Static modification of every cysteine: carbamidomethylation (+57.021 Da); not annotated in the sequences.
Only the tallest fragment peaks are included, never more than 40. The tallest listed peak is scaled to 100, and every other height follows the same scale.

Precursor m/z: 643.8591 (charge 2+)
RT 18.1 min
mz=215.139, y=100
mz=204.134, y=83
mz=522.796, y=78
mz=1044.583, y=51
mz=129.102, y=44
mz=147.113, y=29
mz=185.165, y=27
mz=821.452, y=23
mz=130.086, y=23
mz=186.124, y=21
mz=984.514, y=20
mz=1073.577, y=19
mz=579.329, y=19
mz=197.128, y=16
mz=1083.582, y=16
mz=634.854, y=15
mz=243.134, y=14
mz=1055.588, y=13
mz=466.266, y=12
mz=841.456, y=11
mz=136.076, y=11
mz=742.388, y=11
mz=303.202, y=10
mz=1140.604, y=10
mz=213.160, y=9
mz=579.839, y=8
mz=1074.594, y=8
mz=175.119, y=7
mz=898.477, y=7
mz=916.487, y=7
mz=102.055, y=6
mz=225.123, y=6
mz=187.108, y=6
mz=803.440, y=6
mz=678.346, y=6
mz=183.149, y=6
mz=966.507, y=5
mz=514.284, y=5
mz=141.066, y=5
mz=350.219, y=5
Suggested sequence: ELPIRPDYVGK - 99%
Molecular formula: C59H95N15O17
Calculated monoisotopic mass: 1285.7030 Da
Matched intensity: 83%
Bonds covered: 6 of 10
Observed mass: 1285.704 Da
What each peak is: {"a1": 102.055, "y1-H2O": 129.102, "y1-NH3": 130.086, "Y immonium": 136.076, "y1": 147.113, "y2-H2O": 186.124, "y2-NH3": 187.108, "y2": 204.134, "a2": 215.139, "b2-H2O": 225.123, "b2": 243.134, "y3": 303.202, "y4": 466.266, "y9-NH3++": 514.284, "y9++": 522.796, "int. PIRPD": 579.329, "parent-H2O++": 634.854, "y6": 678.346, "int. PIRPDY": 742.388, "b7-H2O": 803.440, "b7": 821.452, "b8-H2O": 966.507, "b8": 984.514, "y9": 1044.583, "a9": 1055.588, "b9": 1083.582, "b10": 1140.604}

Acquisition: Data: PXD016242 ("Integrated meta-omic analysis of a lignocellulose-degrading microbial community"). Recorded for this sample: organism: SEM1b microbial consortium (Ruminiclostridium thermocellum, Coprothermobacter proteolyticus, Methanothermobacter thermautotrophicus and others); material: cells from culture; medium: spruce cellulose medium; time: 13 h. The digestion used trypsin. Data were collected with HCD fragmentation on Q Exactive.